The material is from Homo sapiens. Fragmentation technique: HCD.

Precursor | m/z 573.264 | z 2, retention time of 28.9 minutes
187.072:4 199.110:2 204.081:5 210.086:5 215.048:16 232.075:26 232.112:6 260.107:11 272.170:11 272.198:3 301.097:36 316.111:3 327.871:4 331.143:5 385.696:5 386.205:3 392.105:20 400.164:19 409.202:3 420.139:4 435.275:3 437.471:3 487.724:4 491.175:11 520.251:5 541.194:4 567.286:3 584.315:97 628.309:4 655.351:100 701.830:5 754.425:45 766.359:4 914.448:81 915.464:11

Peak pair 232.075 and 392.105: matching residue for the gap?
The spacing comes out at 160.030. That corresponds to cysteine (C) with carbamidomethylation, residue mass 160.031.

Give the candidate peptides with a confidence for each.
AC[+57.0215]C[+57.0215]VAPTNPR [confident]

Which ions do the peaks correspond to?
a2	204.081
b2	232.075
internal C[+57.0215]V-CO	232.112
internal C[+57.0215]V	260.107
y2	272.170
internal C[+57.0215]VA	331.143
b3	392.105
internal C[+57.0215]C[+57.0215]V	420.139
b4	491.175
y5-NH3	567.286
y5	584.315
y6	655.351
y7	754.425
y8	914.448

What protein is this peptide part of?
DNA replication licensing factor MCM6 (MCM6, Q14566), residues 300 to 309.

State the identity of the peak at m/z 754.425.
The peak at m/z 754.425 is assigned to y7, which represents the last 7 residues (VAPTNPR), charge 1+.